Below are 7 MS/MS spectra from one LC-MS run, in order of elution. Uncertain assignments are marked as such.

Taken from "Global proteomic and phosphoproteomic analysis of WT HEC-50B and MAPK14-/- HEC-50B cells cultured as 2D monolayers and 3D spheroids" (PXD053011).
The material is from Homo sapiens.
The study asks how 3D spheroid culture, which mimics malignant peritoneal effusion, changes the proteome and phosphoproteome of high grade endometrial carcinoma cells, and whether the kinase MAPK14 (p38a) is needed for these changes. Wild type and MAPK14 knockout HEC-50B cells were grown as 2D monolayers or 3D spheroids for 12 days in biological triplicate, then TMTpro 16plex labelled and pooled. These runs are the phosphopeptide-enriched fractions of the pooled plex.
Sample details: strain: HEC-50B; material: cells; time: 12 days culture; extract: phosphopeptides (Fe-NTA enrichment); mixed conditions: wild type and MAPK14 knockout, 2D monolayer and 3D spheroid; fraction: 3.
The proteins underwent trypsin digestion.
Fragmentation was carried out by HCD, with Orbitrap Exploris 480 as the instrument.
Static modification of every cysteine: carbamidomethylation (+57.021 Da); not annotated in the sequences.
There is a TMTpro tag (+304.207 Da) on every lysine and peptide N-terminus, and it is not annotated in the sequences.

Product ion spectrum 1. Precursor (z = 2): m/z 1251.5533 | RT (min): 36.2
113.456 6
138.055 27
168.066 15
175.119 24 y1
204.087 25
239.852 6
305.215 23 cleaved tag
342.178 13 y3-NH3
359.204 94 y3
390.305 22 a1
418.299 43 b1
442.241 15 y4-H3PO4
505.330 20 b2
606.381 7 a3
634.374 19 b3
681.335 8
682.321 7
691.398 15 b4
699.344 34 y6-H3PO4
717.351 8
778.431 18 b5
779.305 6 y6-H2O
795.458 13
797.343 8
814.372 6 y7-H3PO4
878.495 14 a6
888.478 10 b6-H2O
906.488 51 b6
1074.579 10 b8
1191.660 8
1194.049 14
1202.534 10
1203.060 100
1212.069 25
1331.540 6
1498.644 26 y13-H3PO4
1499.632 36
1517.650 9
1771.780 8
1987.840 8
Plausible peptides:
1. LSEGSQPAEEEEDQET(ph)PSR: 0.99

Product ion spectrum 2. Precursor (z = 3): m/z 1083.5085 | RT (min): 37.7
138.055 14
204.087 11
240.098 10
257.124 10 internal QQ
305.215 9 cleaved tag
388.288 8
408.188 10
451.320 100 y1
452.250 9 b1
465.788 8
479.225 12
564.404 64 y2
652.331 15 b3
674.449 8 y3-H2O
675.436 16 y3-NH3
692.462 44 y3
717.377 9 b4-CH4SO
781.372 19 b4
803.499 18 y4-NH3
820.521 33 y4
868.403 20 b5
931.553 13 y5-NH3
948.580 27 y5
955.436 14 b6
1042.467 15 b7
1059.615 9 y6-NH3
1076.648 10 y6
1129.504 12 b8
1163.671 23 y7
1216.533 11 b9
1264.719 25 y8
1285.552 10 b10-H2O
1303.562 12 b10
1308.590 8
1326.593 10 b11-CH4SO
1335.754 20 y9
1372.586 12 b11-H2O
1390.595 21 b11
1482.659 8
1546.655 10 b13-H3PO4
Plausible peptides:
1. M(ox)AEESSSSSSSSS(ph)PTAATSQQQQLK: 0.85
2. M(ox)AEESSSSSSSS(ph)SPTAATSQQQQLK: 0.10

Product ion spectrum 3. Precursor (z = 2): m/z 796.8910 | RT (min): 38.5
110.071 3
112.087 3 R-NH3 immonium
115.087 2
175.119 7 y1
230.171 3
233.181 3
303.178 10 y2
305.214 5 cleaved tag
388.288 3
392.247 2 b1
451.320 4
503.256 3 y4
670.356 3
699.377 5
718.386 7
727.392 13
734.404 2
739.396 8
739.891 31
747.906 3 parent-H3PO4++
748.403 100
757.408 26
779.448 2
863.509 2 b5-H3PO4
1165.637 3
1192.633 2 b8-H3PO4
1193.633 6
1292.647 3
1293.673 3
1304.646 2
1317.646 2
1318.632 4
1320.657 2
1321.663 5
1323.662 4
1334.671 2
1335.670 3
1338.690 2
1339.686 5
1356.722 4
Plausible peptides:
1. SVRFS(ph)EAEQR: 0.80
2. S(ph)VRFSEAEQR: 0.10

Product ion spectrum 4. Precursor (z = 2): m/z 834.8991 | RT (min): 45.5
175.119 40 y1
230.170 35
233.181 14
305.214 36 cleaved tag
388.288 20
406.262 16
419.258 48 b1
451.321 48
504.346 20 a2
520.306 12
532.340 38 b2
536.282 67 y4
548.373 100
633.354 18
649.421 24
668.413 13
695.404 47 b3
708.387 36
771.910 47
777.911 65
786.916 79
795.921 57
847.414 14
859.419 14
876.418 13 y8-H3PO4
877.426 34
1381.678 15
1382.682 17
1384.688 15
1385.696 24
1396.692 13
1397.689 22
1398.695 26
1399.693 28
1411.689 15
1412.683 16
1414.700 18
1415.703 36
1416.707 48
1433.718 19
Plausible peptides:
1. NLYPSSS(ph)PYTR: 0.70
2. NLYPSS(ph)SPYTR: 0.15
3. NLYPS(ph)SSPYTR: 0.10

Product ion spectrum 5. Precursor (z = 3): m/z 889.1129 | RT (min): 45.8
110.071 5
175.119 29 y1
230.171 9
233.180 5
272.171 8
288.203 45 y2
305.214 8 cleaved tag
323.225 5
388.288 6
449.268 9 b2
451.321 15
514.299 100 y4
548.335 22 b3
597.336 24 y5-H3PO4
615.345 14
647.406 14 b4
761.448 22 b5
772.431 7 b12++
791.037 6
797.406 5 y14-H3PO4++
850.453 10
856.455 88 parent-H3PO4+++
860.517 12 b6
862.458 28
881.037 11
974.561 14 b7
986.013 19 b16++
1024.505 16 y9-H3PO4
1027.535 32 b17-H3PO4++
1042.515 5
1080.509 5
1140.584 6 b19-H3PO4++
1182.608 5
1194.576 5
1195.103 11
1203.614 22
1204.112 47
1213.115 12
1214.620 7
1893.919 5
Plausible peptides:
1. GSVVNVNPTNTRPQSDT(ph)PEIR: 0.90
2. GSVVNVNPTNTRPQS(ph)DTPEIR: 0.10

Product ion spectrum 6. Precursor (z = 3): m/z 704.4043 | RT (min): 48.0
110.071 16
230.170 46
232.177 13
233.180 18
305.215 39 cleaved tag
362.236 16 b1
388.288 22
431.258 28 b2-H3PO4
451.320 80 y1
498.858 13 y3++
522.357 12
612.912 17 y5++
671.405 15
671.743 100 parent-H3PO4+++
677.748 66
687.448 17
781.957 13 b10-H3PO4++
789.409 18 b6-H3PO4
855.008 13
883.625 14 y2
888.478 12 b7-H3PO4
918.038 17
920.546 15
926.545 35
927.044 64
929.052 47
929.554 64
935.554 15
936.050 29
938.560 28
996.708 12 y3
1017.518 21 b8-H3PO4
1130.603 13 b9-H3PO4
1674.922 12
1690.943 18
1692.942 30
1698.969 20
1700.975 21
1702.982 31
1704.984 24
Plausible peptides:
1. GS(ph)GTAEVELKK: 0.85
2. GSGT(ph)AEVELKK: 0.15

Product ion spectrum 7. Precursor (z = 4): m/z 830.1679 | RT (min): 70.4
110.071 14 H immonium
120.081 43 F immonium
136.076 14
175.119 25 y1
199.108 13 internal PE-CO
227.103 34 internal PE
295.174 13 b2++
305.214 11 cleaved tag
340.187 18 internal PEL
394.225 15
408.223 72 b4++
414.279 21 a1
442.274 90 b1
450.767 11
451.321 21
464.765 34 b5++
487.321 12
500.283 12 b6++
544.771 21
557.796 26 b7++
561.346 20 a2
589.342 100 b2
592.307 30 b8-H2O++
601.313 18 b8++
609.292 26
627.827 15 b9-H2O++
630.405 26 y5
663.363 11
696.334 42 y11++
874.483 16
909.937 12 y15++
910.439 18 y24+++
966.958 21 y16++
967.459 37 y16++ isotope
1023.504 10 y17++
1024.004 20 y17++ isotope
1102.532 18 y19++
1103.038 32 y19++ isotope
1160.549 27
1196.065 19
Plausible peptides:
1. HFPELADSAINAQLDLCEDEDVSIRR: 0.99